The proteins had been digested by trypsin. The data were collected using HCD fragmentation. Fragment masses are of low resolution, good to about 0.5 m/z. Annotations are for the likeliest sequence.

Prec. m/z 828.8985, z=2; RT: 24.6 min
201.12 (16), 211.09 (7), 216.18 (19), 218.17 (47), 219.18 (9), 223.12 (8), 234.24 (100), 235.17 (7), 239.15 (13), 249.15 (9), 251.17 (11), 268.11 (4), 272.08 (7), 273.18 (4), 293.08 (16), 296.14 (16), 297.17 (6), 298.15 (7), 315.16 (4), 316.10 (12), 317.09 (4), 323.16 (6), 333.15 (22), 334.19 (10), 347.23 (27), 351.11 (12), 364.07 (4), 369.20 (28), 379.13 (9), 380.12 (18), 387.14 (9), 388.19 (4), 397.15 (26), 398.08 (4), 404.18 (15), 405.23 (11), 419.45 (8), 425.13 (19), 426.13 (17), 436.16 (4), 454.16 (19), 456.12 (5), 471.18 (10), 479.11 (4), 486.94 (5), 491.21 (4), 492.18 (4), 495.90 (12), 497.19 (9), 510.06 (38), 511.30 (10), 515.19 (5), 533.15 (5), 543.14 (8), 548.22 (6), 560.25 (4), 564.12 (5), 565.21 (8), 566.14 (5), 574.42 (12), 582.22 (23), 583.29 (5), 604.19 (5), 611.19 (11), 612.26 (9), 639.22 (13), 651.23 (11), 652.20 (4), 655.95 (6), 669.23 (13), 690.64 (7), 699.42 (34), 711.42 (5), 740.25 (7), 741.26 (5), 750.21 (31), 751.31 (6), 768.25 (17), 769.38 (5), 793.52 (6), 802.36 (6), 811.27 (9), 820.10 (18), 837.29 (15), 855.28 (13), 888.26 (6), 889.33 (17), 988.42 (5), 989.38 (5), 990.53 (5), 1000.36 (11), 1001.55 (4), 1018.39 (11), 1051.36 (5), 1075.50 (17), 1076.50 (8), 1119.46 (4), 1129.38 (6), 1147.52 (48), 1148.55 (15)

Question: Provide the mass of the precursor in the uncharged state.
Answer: 1655.782 Da. Working: subtract the proton mass 1.00728 from the m/z, then multiply by 2.

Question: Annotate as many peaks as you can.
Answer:
| m/z | ion |
|---|---|
| 234.24 | y2 +SK |
| 347.23 | y3 +I |
| 639.22 | y5 +EY |
| 802.36 | y6 +Y |
| 889.33 | y7 +S |
| 988.42 | y8 +V |
| 1075.50 | y9 +S |
| 699.42 | y12++ +HGQ |
| 397.15 | b4 |
| 454.16 | b5 +G |
| 582.22 | b6 +Q |
| 669.23 | b7 +S |
| 768.25 | b8 +V |
| 855.28 | b9 +S |
| 1018.39 | b10 +Y |
| 1147.52 | b11 +E |
| 379.13 | b4-H2O |
| 436.16 | b5-H2O |
| 564.12 | b6-H2O |
| 565.21 | b6-NH3 |
| 651.23 | b7-H2O |
| 837.29 | b9-H2O |
| 1000.36 | b10-H2O |
| 1129.38 | b11-H2O |
| 369.20 | a4 |
| 1119.46 | a11 |
| 510.06 | b10++ or y4 |
| 750.21 | y13++ or b8-H2O |
| 820.10 | precursor-H2O++ |
| 398.08 | b4 13C |
| 583.29 | b6 13C |
| 769.38 | b8 13C |
| 1001.55 | b10-H2O 13C |
| 1076.50 | y9 13C |
| 1148.55 | b11 13C |

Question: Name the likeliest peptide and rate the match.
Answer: ASTHGQSVSYEYISK [99%]

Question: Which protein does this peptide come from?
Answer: Petrobactin-binding protein YclQ (yclQ, P94421), residues 231 to 245.

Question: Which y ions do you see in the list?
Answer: y2, y3, y5, y6, y7, y8, y9 and y12.

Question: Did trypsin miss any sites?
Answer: None present.